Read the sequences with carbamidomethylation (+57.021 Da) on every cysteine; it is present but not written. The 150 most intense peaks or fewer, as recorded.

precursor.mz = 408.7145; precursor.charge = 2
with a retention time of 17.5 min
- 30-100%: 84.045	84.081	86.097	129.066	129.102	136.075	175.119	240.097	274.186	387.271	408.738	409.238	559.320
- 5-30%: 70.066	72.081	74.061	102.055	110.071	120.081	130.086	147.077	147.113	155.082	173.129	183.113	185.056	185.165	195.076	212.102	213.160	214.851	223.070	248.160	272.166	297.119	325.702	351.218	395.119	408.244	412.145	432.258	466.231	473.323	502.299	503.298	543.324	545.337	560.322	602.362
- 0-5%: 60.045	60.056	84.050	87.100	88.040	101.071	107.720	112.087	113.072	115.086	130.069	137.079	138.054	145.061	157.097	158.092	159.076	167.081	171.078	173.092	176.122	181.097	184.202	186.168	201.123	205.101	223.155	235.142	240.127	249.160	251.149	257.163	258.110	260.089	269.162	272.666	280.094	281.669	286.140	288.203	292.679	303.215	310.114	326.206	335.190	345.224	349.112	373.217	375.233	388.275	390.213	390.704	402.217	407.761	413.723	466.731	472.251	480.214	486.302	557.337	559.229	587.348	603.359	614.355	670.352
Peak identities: 86.10 immonium L/I, 175.12 y1, 559.32 y5, 84.05 immonium E-18, 387.27 y3, 240.10 b2-18, 274.19 y2, 102.06 a1, 72.08 immonium V, 185.17 internal-LV-28, 560.32 y5 iso1, 412.15 b4-18, 502.30 y4, 213.16 internal-LV, 297.12 b3-18, 503.30 y4 iso1, 670.35 y6-17, 388.28 y3 iso1, 335.19 y6-18(2+), 87.10 immonium L/I iso1, 101.07 immonium Q, 176.12 y1 iso1, 112.09 immonium R-17, 286.14 internal-GDL, 258.11 b2, 186.17 internal-LV-28 iso1, 88.04 immonium D, 158.09 y1-17, 257.16 y2-17
Best match: EQGDLVR - 0.80
Further peaks fit a co-eluting peptide: SGDALTPR/2 at m/z 408.71, with 145.06 b2, 260.09 b3, 373.22 y3, 486.30 y4, 557.34 y5

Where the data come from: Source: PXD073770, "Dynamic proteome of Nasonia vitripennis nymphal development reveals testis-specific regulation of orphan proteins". Sample source (organism): Nasonia vitripennis. Digestion protease: trypsin. The measurements were made on Q Exactive HF.